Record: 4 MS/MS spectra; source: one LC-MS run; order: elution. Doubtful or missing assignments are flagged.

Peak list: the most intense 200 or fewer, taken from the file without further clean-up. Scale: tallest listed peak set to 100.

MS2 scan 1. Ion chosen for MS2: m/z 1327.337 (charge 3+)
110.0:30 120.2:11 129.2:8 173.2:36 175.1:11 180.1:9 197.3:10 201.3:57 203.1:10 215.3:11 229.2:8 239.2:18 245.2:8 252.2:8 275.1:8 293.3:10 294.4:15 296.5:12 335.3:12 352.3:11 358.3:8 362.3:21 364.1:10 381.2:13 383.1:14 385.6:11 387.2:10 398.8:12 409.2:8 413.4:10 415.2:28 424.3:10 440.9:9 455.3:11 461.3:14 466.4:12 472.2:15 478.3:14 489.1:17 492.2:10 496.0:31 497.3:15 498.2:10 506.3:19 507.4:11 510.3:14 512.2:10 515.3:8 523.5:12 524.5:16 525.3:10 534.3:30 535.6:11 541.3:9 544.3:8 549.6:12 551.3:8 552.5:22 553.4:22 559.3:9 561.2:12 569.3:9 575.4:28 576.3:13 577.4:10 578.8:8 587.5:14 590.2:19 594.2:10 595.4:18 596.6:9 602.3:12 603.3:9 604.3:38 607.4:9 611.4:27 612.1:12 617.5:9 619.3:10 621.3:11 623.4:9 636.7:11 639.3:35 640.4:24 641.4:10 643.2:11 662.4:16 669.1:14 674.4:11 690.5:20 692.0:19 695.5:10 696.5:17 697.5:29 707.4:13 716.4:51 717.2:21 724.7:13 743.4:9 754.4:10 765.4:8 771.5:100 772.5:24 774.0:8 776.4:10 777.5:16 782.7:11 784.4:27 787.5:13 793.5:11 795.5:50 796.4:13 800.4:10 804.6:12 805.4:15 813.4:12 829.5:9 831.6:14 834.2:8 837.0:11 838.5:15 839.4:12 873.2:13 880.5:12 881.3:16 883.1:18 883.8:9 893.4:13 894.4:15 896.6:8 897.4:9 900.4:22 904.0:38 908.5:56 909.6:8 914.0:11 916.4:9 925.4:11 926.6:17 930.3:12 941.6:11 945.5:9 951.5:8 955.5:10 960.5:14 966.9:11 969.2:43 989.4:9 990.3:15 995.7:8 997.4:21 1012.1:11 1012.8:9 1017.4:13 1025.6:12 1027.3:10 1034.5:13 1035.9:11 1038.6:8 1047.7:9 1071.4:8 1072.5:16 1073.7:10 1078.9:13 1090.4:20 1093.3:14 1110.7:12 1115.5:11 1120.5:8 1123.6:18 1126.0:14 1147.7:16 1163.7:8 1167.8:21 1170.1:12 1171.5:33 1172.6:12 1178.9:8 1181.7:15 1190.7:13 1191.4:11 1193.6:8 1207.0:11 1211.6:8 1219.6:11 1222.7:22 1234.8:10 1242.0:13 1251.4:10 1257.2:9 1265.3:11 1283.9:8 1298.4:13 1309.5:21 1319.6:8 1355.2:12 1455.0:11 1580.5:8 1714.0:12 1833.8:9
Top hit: TVLTHSGVLYVTDDGKHIIQGPM[Oxidation]YDVSGAHPVNVTNK with an M+1 precursor
How sure: moderate, 80%
Runners-up: TVLTHSGVLYVTDDGKHIIQ[Deamidated]GPM[Oxidation]YDVSGAHPVNVTNK, very low, 15%
Assigned peaks for the first candidate:
362.3 → y3
461.3 → y4
575.4 → y5
674.4 → y6
771.5 → y7
1123.6 → y11
1222.7 → y12
1078.9 → y20 2+
765.4 → y21 3+
1455.0 → y27 2+
201.3 → b2
415.2 → b4
552.5 → b5
639.3 → b6
696.5 → b7
795.5 → b8
969.2 → b18 2+
1025.6 → b19 2+
129.2 → y1-H2O
534.3 → b5-H2O
777.5 → b8-H2O
173.2 → a2
908.5 → y8 or b9
110.0 → imm(H)
576.3 → y5 M+1
772.5 → y7 M+1
796.4 → b8 M+1

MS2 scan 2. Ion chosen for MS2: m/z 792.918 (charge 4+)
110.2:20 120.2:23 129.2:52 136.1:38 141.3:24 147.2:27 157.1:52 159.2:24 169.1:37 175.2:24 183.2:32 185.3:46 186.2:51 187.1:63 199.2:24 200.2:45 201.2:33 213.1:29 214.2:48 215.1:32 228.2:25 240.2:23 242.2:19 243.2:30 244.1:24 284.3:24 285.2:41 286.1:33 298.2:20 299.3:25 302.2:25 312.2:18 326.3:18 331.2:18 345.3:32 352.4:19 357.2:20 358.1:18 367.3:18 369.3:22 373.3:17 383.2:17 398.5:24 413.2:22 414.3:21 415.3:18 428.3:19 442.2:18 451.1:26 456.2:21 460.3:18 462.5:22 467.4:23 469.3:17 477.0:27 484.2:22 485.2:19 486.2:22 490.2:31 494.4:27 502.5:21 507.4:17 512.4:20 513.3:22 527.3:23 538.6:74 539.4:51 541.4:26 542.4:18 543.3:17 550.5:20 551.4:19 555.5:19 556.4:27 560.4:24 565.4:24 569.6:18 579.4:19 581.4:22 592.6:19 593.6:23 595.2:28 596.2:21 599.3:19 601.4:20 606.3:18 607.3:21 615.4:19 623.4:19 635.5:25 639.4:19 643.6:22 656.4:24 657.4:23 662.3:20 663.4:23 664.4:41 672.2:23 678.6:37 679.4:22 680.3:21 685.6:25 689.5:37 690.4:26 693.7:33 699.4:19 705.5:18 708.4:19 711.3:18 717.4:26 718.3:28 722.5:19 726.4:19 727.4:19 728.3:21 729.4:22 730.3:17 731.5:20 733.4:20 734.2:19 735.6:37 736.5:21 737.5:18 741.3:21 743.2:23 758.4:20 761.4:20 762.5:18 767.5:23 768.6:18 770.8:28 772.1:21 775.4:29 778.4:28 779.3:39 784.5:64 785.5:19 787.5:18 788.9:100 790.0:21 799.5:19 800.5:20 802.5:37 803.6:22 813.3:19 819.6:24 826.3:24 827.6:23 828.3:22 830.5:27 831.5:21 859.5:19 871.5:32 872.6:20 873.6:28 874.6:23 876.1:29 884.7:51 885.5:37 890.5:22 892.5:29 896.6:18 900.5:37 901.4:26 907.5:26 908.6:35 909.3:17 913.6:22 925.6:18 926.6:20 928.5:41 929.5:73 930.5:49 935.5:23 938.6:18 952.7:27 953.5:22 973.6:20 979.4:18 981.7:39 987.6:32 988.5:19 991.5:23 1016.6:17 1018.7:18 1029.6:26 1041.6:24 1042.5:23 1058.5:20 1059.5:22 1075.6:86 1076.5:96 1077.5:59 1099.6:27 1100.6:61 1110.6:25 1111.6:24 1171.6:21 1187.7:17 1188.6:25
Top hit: TLHLQDYGLSVGNAANLVILPAENGFDAVR with an M+1 precursor
How sure: high, 95%
Runners-up: none
Assigned peaks:
175.2 → y1
345.3 → y3
460.3 → y4
607.3 → y5
664.4 → y6
778.4 → y7
907.5 → y8
1075.6 → y10
1188.6 → y11
708.4 → b6
871.5 → b7
928.5 → b8
1041.6 → b9
735.6 → b14 2+
884.7 → b17 2+
157.1 → y1-H2O
187.1 → a2
110.2 → imm(H)
120.2 → imm(F)
136.1 → imm(Y)
872.6 → b7 M+1

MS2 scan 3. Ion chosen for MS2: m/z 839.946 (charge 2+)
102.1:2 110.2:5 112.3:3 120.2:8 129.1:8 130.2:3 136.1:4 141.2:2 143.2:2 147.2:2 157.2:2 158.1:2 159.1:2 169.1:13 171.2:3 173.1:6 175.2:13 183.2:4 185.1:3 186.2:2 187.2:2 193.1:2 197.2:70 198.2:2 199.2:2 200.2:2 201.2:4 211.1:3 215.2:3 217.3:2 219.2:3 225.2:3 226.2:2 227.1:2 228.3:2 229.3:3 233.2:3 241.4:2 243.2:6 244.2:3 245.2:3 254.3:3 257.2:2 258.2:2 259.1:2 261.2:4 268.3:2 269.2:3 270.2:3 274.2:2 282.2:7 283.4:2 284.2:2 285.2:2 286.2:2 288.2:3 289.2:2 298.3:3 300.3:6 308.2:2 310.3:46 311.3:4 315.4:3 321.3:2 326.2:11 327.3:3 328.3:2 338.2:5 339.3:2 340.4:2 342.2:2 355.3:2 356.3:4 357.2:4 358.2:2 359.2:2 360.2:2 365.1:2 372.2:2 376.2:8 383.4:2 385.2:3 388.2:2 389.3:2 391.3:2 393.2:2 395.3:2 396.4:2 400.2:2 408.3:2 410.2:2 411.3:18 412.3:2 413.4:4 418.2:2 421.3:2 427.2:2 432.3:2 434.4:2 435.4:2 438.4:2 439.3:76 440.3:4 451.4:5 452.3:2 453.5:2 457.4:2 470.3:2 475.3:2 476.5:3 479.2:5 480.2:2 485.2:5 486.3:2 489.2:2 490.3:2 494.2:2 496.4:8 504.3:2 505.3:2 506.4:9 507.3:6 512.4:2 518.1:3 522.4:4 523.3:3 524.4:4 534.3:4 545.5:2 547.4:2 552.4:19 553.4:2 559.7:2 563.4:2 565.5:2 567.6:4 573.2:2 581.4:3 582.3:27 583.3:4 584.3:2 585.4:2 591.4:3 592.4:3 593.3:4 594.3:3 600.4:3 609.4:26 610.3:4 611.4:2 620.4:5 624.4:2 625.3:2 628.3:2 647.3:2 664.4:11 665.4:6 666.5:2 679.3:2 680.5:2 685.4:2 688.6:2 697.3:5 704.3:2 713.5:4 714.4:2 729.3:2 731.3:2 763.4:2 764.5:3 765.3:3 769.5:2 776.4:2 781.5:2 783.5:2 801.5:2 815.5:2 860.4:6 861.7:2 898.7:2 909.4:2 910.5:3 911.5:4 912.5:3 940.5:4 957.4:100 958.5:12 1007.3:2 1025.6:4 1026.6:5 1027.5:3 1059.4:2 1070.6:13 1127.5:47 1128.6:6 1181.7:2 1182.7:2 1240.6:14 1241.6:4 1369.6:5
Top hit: [Delta:H(2)C(2)]-IGLELGLPYDMLYR
How sure: high, 90%
Runners-up: none
Assigned peaks:
175.2 → y1
338.2 → y2
451.4 → y3
582.3 → y4
697.3 → y5
860.4 → y6
957.4 → y7
1070.6 → y8
1127.5 → y9
1240.6 → y10
1369.6 → y11
197.2 → b2
310.3 → b3
439.3 → b4
552.4 → b5
609.4 → b6
157.2 → y1-H2O
940.5 → y7-NH3
421.3 → b4-H2O
534.3 → b5-H2O
591.4 → b6-H2O
169.1 → a2
282.2 → a3
411.3 → a4
524.4 → a5
581.4 → a6
136.1 → imm(Y)
440.3 → b4 M+1
452.3 → y3 M+1
553.4 → b5 M+1
583.3 → y4 M+1
610.3 → b6 M+1
958.5 → y7 M+1
1128.6 → y9 M+1
1241.6 → y10 M+1

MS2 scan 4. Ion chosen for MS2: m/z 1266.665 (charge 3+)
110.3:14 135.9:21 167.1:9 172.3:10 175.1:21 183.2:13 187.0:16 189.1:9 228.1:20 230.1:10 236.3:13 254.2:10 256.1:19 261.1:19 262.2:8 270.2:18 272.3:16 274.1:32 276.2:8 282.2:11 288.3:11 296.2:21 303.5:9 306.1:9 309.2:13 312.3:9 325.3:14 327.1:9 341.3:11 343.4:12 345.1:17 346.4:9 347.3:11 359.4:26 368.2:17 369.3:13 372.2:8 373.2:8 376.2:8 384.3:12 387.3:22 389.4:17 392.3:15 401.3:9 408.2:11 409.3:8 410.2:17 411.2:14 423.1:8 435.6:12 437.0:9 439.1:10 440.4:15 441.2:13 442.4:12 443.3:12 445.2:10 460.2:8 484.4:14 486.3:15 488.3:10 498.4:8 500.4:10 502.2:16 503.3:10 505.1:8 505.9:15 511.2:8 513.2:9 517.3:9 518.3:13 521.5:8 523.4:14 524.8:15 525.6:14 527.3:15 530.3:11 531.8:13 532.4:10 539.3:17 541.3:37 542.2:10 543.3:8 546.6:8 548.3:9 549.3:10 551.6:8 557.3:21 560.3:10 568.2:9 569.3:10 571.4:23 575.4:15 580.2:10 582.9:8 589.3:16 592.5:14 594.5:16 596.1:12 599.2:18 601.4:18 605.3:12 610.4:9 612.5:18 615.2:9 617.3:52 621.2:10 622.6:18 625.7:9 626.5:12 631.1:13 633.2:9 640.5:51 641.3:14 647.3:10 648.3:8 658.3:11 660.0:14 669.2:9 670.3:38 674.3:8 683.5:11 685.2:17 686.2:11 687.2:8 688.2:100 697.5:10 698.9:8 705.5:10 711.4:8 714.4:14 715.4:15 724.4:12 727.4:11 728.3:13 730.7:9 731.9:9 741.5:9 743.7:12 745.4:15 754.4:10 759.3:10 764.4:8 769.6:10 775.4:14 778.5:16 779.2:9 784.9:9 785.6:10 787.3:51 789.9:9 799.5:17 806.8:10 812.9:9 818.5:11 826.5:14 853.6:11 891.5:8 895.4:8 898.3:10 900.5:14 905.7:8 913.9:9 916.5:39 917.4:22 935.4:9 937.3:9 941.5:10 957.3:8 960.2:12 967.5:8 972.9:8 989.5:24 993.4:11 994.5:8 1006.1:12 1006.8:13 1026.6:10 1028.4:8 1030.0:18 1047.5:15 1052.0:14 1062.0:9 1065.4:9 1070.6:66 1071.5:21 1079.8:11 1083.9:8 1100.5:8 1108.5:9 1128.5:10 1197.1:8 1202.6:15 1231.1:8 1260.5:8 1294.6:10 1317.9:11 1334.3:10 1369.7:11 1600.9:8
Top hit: [Acetyl]-AC[Carbamidomethyl]LDDAVELAPGATTLVPTGLAIHIADPSLAAVM[Oxidation]LPR
How sure: low, 40%
Runners-up: none
Assigned peaks:
175.1 → y1
272.3 → y2
532.4 → y4
1070.6 → y10
1369.7 → y13
1079.8 → y21 2+
274.1 → b2
502.2 → b4
617.3 → b5
688.2 → b6
787.3 → b7
916.5 → b8
1100.5 → b10
764.4 → b15 2+
670.3 → b6-H2O
387.3 → b3 or y7 2+
110.3 → imm(H)
917.4 → b8 M+1
1071.5 → y10 M+1

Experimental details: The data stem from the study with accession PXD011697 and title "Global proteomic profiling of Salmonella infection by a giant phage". Experimental condition: organism: Salmonella enterica serovar Typhimurium; material: cells; medium: M9CA medium with glucose. Proteins were proteolysed with trypsin. Acquisition instrument: Orbitrap Fusion Lumos. The fragment scans are low resolution (about ±0.5 m/z).